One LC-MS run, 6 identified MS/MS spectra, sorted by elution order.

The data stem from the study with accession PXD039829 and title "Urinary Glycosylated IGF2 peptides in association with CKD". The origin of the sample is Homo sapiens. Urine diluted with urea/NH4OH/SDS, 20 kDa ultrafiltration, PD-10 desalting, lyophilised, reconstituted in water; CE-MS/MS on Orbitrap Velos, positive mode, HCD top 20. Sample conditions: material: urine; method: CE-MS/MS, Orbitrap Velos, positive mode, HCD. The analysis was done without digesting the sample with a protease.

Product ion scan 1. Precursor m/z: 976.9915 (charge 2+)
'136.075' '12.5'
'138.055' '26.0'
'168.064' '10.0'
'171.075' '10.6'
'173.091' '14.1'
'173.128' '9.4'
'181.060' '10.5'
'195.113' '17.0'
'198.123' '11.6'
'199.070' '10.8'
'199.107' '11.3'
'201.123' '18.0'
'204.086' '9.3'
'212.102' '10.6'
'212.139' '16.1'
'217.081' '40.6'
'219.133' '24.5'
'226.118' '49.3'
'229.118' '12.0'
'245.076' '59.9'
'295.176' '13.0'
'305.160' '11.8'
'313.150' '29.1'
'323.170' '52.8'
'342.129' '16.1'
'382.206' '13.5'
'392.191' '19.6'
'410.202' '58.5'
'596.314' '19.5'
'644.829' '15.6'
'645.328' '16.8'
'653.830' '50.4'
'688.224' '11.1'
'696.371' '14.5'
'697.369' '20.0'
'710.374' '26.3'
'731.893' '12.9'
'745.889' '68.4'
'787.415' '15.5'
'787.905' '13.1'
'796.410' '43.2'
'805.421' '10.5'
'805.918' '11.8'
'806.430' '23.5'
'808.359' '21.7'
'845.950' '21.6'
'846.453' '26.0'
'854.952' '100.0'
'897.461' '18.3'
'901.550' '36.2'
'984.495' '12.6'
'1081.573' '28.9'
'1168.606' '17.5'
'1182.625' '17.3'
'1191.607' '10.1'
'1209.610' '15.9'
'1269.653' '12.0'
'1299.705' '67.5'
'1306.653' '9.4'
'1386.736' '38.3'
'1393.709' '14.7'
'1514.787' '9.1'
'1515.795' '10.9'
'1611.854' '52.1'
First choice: DEPPQSPWDRVKDLATV
Chance of being right: 90%
Modifications: none
Cleavages seen: 7 of 16
Peak assignments:
'136.075' '12.5' "?"
'138.055' '26.0' "?"
'168.064' '10.0' "?"
'171.075' '10.6' "?"
'173.091' '14.1' "?"
'173.128' '9.4' "?"
'181.060' '10.5' "?"
'195.113' '17.0' "?"
'198.123' '11.6' "?"
'199.070' '10.8' "?"
'199.107' '11.3' "?"
'201.123' '18.0' "y2-H2O"
'204.086' '9.3' "?"
'212.102' '10.6' "?"
'212.139' '16.1' "?"
'217.081' '40.6' "a2"
'219.133' '24.5' "y2"
'226.118' '49.3' "?"
'229.118' '12.0' "?"
'245.076' '59.9' "b2"
'295.176' '13.0' "?"
'305.160' '11.8' "?"
'313.150' '29.1' "PQS internal"
'323.170' '52.8' "PPQ internal"
'342.129' '16.1' "b3"
'382.206' '13.5' "?"
'392.191' '19.6' "?"
'410.202' '58.5' "PPQS internal"
'596.314' '19.5' "?"
'644.829' '15.6' "?"
'645.328' '16.8' "?"
'653.830' '50.4' "?"
'688.224' '11.1' "?"
'696.371' '14.5' "?"
'697.369' '20.0' "?"
'710.374' '26.3' "?"
'731.893' '12.9' "?"
'745.889' '68.4' "?"
'787.415' '15.5' "?"
'787.905' '13.1' "?"
'796.410' '43.2' "?"
'805.421' '10.5' "?"
'805.918' '11.8' "?"
'806.430' '23.5' "y14^2+"
'808.359' '21.7' "?"
'845.950' '21.6' "y15-H2O^2+"
'846.453' '26.0' "y15-H2O^2+ isotope"
'854.952' '100.0' "y15^2+"
'897.461' '18.3' "?"
'901.550' '36.2' "y8"
'984.495' '12.6' "?"
'1081.573' '28.9' "?"
'1168.606' '17.5' "?"
'1182.625' '17.3' "?"
'1191.607' '10.1' "?"
'1209.610' '15.9' "?"
'1269.653' '12.0' "?"
'1299.705' '67.5' "y11"
'1306.653' '9.4' "?"
'1386.736' '38.3' "y12"
'1393.709' '14.7' "?"
'1514.787' '9.1' "y13"
'1515.795' '10.9' "y13 isotope"
'1611.854' '52.1' "y14"

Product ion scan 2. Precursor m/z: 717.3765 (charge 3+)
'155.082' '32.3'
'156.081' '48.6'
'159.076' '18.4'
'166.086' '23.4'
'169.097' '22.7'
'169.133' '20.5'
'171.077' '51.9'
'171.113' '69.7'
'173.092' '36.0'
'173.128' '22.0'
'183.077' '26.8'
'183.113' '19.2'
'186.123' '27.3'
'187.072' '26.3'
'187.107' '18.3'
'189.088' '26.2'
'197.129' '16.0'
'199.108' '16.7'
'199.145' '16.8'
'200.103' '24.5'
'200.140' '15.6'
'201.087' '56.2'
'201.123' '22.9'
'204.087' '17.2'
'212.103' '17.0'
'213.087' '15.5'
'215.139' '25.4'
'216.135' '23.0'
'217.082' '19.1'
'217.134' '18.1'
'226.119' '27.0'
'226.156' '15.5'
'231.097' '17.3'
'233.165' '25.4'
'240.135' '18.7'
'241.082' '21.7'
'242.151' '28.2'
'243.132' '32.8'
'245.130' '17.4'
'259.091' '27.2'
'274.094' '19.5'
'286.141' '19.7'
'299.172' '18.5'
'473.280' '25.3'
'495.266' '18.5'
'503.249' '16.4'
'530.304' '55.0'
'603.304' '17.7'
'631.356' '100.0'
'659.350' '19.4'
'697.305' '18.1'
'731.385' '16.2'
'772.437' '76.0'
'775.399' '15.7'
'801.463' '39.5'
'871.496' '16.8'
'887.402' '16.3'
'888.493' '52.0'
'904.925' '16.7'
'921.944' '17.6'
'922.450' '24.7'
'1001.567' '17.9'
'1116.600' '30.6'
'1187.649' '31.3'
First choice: GIEEAFTSKADLSGITGARNL
Chance of being right: 90%
Modifications: none
Cleavages seen: 9 of 20
Peak assignments:
'155.082' '32.3' "?"
'156.081' '48.6' "?"
'159.076' '18.4' "?"
'166.086' '23.4' "?"
'169.097' '22.7' "?"
'169.133' '20.5' "?"
'171.077' '51.9' "?"
'171.113' '69.7' "b2"
'173.092' '36.0' "?"
'173.128' '22.0' "?"
'183.077' '26.8' "?"
'183.113' '19.2' "?"
'186.123' '27.3' "?"
'187.072' '26.3' "?"
'187.107' '18.3' "?"
'189.088' '26.2' "?"
'197.129' '16.0' "?"
'199.108' '16.7' "?"
'199.145' '16.8' "?"
'200.103' '24.5' "?"
'200.140' '15.6' "?"
'201.087' '56.2' "?"
'201.123' '22.9' "?"
'204.087' '17.2' "?"
'212.103' '17.0' "?"
'213.087' '15.5' "?"
'215.139' '25.4' "?"
'216.135' '23.0' "?"
'217.082' '19.1' "?"
'217.134' '18.1' "?"
'226.119' '27.0' "?"
'226.156' '15.5' "?"
'231.097' '17.3' "?"
'233.165' '25.4' "?"
'240.135' '18.7' "?"
'241.082' '21.7' "?"
'242.151' '28.2' "?"
'243.132' '32.8' "?"
'245.130' '17.4' "?"
'259.091' '27.2' "?"
'274.094' '19.5' "?"
'286.141' '19.7' "?"
'299.172' '18.5' "?"
'473.280' '25.3' "y4"
'495.266' '18.5' "?"
'503.249' '16.4' "?"
'530.304' '55.0' "y5"
'603.304' '17.7' "?"
'631.356' '100.0' "y6"
'659.350' '19.4' "?"
'697.305' '18.1' "?"
'731.385' '16.2' "?"
'772.437' '76.0' "?"
'775.399' '15.7' "?"
'801.463' '39.5' "y8"
'871.496' '16.8' "?"
'887.402' '16.3' "?"
'888.493' '52.0' "y9"
'904.925' '16.7' "?"
'921.944' '17.6' "?"
'922.450' '24.7' "?"
'1001.567' '17.9' "y10"
'1116.600' '30.6' "y11"
'1187.649' '31.3' "y12"

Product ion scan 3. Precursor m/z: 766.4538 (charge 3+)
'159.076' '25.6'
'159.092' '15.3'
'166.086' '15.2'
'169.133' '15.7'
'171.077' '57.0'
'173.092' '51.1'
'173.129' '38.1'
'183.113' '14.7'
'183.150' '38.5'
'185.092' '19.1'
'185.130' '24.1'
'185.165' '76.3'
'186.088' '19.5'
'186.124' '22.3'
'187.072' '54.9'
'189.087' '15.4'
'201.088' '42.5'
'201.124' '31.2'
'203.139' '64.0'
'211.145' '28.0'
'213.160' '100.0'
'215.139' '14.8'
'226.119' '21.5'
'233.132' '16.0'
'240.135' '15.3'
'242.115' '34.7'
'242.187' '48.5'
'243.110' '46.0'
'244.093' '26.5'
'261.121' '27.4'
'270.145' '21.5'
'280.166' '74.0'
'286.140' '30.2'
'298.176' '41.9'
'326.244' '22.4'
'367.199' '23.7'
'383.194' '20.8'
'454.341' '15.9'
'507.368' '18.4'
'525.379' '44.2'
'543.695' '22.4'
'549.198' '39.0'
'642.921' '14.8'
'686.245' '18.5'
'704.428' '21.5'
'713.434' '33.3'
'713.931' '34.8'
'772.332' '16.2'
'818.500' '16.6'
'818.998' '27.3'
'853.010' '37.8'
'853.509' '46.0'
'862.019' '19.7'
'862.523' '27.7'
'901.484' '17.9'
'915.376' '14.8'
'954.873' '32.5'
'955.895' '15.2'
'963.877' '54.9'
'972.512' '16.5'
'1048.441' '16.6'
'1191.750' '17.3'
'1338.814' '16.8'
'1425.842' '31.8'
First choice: LVLKAPDKNVIFSPLSISTALA
Chance of being right: 90%
Modifications: none
Cleavages seen: 10 of 21
Peak assignments:
'159.076' '25.6' "?"
'159.092' '15.3' "?"
'166.086' '15.2' "?"
'169.133' '15.7' "?"
'171.077' '57.0' "?"
'173.092' '51.1' "?"
'173.129' '38.1' "?"
'183.113' '14.7' "?"
'183.150' '38.5' "?"
'185.092' '19.1' "?"
'185.130' '24.1' "y2-H2O"
'185.165' '76.3' "a2"
'186.088' '19.5' "?"
'186.124' '22.3' "?"
'187.072' '54.9' "?"
'189.087' '15.4' "?"
'201.088' '42.5' "?"
'201.124' '31.2' "?"
'203.139' '64.0' "y2"
'211.145' '28.0' "?"
'213.160' '100.0' "b2"
'215.139' '14.8' "?"
'226.119' '21.5' "?"
'233.132' '16.0' "?"
'240.135' '15.3' "?"
'242.115' '34.7' "?"
'242.187' '48.5' "?"
'243.110' '46.0' "?"
'244.093' '26.5' "?"
'261.121' '27.4' "?"
'270.145' '21.5' "?"
'280.166' '74.0' "SPL-H2O internal"
'286.140' '30.2' "?"
'298.176' '41.9' "SPL internal"
'326.244' '22.4' "b3"
'367.199' '23.7' "?"
'383.194' '20.8' "?"
'454.341' '15.9' "b4"
'507.368' '18.4' "b5-H2O"
'525.379' '44.2' "b5"
'543.695' '22.4' "?"
'549.198' '39.0' "?"
'642.921' '14.8' "?"
'686.245' '18.5' "?"
'704.428' '21.5' "b13-H2O^2+"
'713.434' '33.3' "b13^2+"
'713.931' '34.8' "b13^2+ isotope"
'772.332' '16.2' "?"
'818.500' '16.6' "b15^2+"
'818.998' '27.3' "b15^2+ isotope"
'853.010' '37.8' "b16-H2O^2+"
'853.509' '46.0' "b16-NH3^2+"
'862.019' '19.7' "b16^2+"
'862.523' '27.7' "b16^2+ isotope"
'901.484' '17.9' "?"
'915.376' '14.8' "?"
'954.873' '32.5' "?"
'955.895' '15.2' "?"
'963.877' '54.9' "?"
'972.512' '16.5' "?"
'1048.441' '16.6' "?"
'1191.750' '17.3' "b11"
'1338.814' '16.8' "b12"
'1425.842' '31.8' "b13"

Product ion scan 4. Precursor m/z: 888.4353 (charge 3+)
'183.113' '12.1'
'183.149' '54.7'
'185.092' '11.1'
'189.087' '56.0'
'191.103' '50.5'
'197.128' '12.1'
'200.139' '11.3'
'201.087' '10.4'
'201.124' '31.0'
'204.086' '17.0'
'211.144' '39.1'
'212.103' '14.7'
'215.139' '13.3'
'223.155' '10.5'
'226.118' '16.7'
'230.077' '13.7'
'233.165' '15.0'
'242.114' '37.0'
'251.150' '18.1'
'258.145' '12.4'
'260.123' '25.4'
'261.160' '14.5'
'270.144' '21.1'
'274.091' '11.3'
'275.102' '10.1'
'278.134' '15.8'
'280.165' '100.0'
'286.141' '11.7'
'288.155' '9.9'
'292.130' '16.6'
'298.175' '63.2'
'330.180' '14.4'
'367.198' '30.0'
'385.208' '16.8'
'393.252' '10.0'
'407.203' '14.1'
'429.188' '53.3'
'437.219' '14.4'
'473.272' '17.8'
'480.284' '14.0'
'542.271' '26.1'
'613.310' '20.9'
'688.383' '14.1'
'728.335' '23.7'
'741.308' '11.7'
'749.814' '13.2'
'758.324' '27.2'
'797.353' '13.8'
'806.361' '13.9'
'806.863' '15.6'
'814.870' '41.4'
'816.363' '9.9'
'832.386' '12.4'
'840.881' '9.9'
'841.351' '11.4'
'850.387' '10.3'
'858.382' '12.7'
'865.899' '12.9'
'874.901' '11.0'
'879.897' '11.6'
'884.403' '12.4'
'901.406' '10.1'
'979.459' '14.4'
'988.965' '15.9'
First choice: YQHLADSKNDNDNIFLSPLSISTA
Chance of being right: 90%
Modifications: none
Cleavages seen: 10 of 23
Peak assignments:
'183.113' '12.1' "?"
'183.149' '54.7' "?"
'185.092' '11.1' "?"
'189.087' '56.0' "?"
'191.103' '50.5' "y2"
'197.128' '12.1' "?"
'200.139' '11.3' "?"
'201.087' '10.4' "?"
'201.124' '31.0' "?"
'204.086' '17.0' "?"
'211.144' '39.1' "?"
'212.103' '14.7' "?"
'215.139' '13.3' "?"
'223.155' '10.5' "?"
'226.118' '16.7' "?"
'230.077' '13.7' "?"
'233.165' '15.0' "?"
'242.114' '37.0' "?"
'251.150' '18.1' "?"
'258.145' '12.4' "?"
'260.123' '25.4' "y3-H2O"
'261.160' '14.5' "?"
'270.144' '21.1' "SIS-H2O internal"
'274.091' '11.3' "?"
'275.102' '10.1' "b2-NH3"
'278.134' '15.8' "y3"
'280.165' '100.0' "LSP-H2O internal"
'286.141' '11.7' "?"
'288.155' '9.9' "SIS internal"
'292.130' '16.6' "b2"
'298.175' '63.2' "LSP internal"
'330.180' '14.4' "?"
'367.198' '30.0' "?"
'385.208' '16.8' "SPLS internal"
'393.252' '10.0' "?"
'407.203' '14.1' "?"
'429.188' '53.3' "b3"
'437.219' '14.4' "?"
'473.272' '17.8' "?"
'480.284' '14.0' "?"
'542.271' '26.1' "b4"
'613.310' '20.9' "b5"
'688.383' '14.1' "y7"
'728.335' '23.7' "b6"
'741.308' '11.7' "?"
'749.814' '13.2' "b13-NH3^2+"
'758.324' '27.2' "b13^2+"
'797.353' '13.8' "b7-H2O"
'806.361' '13.9' "b14-NH3^2+"
'806.863' '15.6' "b14-NH3^2+ isotope"
'814.870' '41.4' "b14^2+"
'816.363' '9.9' "?"
'832.386' '12.4' "?"
'840.881' '9.9' "?"
'841.351' '11.4' "?"
'850.387' '10.3' "?"
'858.382' '12.7' "?"
'865.899' '12.9' "?"
'874.901' '11.0' "?"
'879.897' '11.6' "b15-NH3^2+"
'884.403' '12.4' "?"
'901.406' '10.1' "?"
'979.459' '14.4' "b17-H2O^2+"
'988.965' '15.9' "?"

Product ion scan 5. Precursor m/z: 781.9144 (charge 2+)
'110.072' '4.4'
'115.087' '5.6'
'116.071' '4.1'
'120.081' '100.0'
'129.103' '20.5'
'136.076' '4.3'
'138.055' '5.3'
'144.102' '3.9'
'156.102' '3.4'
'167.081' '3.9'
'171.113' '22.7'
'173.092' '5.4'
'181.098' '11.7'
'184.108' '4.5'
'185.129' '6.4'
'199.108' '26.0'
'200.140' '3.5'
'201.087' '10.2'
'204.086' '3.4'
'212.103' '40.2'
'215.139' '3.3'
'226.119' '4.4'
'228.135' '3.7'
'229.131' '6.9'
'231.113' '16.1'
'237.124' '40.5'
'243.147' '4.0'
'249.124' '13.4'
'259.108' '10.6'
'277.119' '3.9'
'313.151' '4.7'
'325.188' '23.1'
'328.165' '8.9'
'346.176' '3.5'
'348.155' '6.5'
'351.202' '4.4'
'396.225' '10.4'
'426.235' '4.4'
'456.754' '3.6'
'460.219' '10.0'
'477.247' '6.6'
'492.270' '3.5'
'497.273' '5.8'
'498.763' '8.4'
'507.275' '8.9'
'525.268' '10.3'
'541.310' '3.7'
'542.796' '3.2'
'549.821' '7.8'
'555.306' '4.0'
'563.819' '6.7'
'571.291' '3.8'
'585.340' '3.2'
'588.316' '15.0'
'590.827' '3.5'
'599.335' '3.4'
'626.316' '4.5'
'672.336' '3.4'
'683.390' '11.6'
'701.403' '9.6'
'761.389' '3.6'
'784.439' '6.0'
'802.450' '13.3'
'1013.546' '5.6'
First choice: PTFNKITPNLAEFA
Chance of being right: 99%
Modifications: none
Cleavages seen: 10 of 13
Peak assignments:
'110.072' '4.4' "?"
'115.087' '5.6' "?"
'116.071' '4.1' "?"
'120.081' '100.0' "imm(F)"
'129.103' '20.5' "?"
'136.076' '4.3' "?"
'138.055' '5.3' "?"
'144.102' '3.9' "?"
'156.102' '3.4' "?"
'167.081' '3.9' "?"
'171.113' '22.7' "a2"
'173.092' '5.4' "AE-CO internal"
'181.098' '11.7' "b2-H2O"
'184.108' '4.5' "PN-CO internal"
'185.129' '6.4' "LA internal"
'199.108' '26.0' "b2"
'200.140' '3.5' "NL-CO internal"
'201.087' '10.2' "AE internal"
'204.086' '3.4' "?"
'212.103' '40.2' "PN internal"
'215.139' '3.3' "IT internal"
'226.119' '4.4' "?"
'228.135' '3.7' "NL internal"
'229.131' '6.9' "?"
'231.113' '16.1' "TF-H2O internal"
'237.124' '40.5' "y2"
'243.147' '4.0' "NK internal"
'249.124' '13.4' "TF internal"
'259.108' '10.6' "EF-H2O internal"
'277.119' '3.9' "EF internal"
'313.151' '4.7' "TPN internal"
'325.188' '23.1' "PNL internal"
'328.165' '8.9' "b3-H2O"
'346.176' '3.5' "b3"
'348.155' '6.5' "y3-H2O"
'351.202' '4.4' "?"
'396.225' '10.4' "PNLA internal"
'426.235' '4.4' "ITPN internal"
'456.754' '3.6' "?"
'460.219' '10.0' "b4"
'477.247' '6.6' "?"
'492.270' '3.5' "?"
'497.273' '5.8' "?"
'498.763' '8.4' "b9-NH3^2+"
'507.275' '8.9' "b9^2+"
'525.268' '10.3' "PNLAE internal"
'541.310' '3.7' "?"
'542.796' '3.2' "?"
'549.821' '7.8' "?"
'555.306' '4.0' "b10-NH3^2+"
'563.819' '6.7' "b10^2+"
'571.291' '3.8' "b5-NH3"
'585.340' '3.2' "?"
'588.316' '15.0' "b5"
'590.827' '3.5' "b11-NH3^2+"
'599.335' '3.4' "b11^2+"
'626.316' '4.5' "?"
'672.336' '3.4' "PNLAEF internal"
'683.390' '11.6' "b6-H2O"
'701.403' '9.6' "b6"
'761.389' '3.6' "y7"
'784.439' '6.0' "b7-H2O"
'802.450' '13.3' "b7"
'1013.546' '5.6' "b9"

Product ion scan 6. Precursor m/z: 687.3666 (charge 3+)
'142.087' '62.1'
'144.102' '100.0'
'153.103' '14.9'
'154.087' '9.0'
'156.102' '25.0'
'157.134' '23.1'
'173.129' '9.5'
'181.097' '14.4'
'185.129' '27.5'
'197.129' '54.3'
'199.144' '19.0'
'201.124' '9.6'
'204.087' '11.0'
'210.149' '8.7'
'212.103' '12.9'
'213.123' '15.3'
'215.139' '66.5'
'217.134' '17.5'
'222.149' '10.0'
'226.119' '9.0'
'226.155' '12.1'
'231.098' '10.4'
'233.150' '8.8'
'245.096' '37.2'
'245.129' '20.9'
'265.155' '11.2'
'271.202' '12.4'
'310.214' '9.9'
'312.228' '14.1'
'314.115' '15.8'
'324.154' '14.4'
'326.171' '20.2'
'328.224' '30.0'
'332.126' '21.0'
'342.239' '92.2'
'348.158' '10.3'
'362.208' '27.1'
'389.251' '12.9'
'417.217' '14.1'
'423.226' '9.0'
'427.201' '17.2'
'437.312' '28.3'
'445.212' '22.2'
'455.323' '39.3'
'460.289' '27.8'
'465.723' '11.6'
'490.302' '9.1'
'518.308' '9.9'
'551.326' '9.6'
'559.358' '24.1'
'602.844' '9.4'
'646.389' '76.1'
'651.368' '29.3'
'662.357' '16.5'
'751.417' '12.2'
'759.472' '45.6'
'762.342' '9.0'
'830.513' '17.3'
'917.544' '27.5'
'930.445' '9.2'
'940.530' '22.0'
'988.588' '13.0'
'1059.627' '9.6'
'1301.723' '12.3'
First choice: ELTETGVEAAAASAISVARTL
Chance of being right: 99%
Modifications: none
Cleavages seen: 11 of 20
Peak assignments:
'142.087' '62.1' "?"
'144.102' '100.0' "?"
'153.103' '14.9' "?"
'154.087' '9.0' "?"
'156.102' '25.0' "?"
'157.134' '23.1' "?"
'173.129' '9.5' "?"
'181.097' '14.4' "?"
'185.129' '27.5' "?"
'197.129' '54.3' "?"
'199.144' '19.0' "?"
'201.124' '9.6' "?"
'204.087' '11.0' "?"
'210.149' '8.7' "?"
'212.103' '12.9' "?"
'213.123' '15.3' "?"
'215.139' '66.5' "a2"
'217.134' '17.5' "?"
'222.149' '10.0' "?"
'226.119' '9.0' "?"
'226.155' '12.1' "?"
'231.098' '10.4' "?"
'233.150' '8.8' "y2"
'245.096' '37.2' "?"
'245.129' '20.9' "?"
'265.155' '11.2' "?"
'271.202' '12.4' "?"
'310.214' '9.9' "?"
'312.228' '14.1' "?"
'314.115' '15.8' "?"
'324.154' '14.4' "?"
'326.171' '20.2' "b3-H2O"
'328.224' '30.0' "?"
'332.126' '21.0' "?"
'342.239' '92.2' "?"
'348.158' '10.3' "?"
'362.208' '27.1' "?"
'389.251' '12.9' "y3"
'417.217' '14.1' "?"
'423.226' '9.0' "?"
'427.201' '17.2' "?"
'437.312' '28.3' "?"
'445.212' '22.2' "?"
'455.323' '39.3' "?"
'460.289' '27.8' "y4"
'465.723' '11.6' "?"
'490.302' '9.1' "?"
'518.308' '9.9' "?"
'551.326' '9.6' "?"
'559.358' '24.1' "y5"
'602.844' '9.4' "?"
'646.389' '76.1' "y6"
'651.368' '29.3' "?"
'662.357' '16.5' "?"
'751.417' '12.2' "?"
'759.472' '45.6' "y7"
'762.342' '9.0' "?"
'830.513' '17.3' "y8"
'917.544' '27.5' "y9"
'930.445' '9.2' "b9"
'940.530' '22.0' "?"
'988.588' '13.0' "y10"
'1059.627' '9.6' "y11"
'1301.723' '12.3' "?"